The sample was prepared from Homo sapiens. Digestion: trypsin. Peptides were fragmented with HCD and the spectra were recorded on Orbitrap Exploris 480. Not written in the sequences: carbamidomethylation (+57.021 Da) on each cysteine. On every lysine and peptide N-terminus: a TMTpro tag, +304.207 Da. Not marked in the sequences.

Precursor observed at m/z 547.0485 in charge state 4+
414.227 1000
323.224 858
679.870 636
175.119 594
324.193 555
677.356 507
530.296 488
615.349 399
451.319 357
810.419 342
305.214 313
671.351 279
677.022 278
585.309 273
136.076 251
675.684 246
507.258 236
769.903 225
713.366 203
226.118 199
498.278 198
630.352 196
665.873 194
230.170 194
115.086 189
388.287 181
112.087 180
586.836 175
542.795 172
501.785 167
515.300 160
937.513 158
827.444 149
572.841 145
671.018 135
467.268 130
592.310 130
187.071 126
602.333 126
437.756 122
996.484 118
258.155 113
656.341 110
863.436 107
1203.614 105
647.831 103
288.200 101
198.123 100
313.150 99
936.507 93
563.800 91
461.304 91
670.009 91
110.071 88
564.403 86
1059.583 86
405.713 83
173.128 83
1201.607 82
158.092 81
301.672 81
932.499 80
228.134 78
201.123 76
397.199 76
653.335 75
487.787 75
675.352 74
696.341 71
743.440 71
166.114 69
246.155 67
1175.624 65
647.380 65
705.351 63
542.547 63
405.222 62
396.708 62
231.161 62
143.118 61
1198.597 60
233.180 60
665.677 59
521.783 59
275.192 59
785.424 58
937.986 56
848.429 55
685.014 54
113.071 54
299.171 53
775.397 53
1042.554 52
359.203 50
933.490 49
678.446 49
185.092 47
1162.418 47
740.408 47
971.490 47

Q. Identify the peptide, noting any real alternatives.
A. RADLNQGIGEPQSPSRR - 99%

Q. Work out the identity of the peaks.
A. y1 +R = 175.119; y2^2 +R = 166.114; y4 +PS = 515.300; y4^2 = 258.155; y5 +S = 602.333; y5^2 = 301.672; y7 +PQ = 827.444; y7^2 = 414.227; y9^2 +GE = 507.258; y10^2 +I = 563.800; y11^2 +G = 592.310; y12^2 +Q = 656.341; y13^2 +N = 713.366; y14^2 +L = 769.903; b1^2 +R = 231.161; b3 +AD = 647.380; b3^2 = 324.193; b5^2 +LN = 437.756; b6^2 +Q = 501.785; b7 +G = 1059.583; b7^2 = 530.296; b8^2 +I = 586.836; b9^2 +G = 615.349; b10^2 +E = 679.870; b16^3 = 671.018; y1-NH3 = 158.092; y4-NH3 = 498.278; y5-NH3 = 585.309; y7-NH3 = 810.419; y7-H2O^2 = 405.222; y7-NH3^2 = 405.713; y9-NH3 = 996.484; y12-NH3^2 = 647.831; b3-NH3 = 630.352; b4-NH3 = 743.440; b7-NH3 = 1042.554; b7-NH3^2 = 521.783; b10-NH3^2 = 671.351; precursor-H2O^4 = 542.547; precursor-NH3^4 = 542.795; internal-SP = 185.092; internal-AD = 187.071; internal-PQ-CO = 198.123; internal-PQ = 226.118; internal-LN = 228.134; internal-QGI = 299.171; internal-PQS = 313.150; internal-PQSPSR = 653.335; imm(R-NH3) = 112.087; cleaved tag = 305.214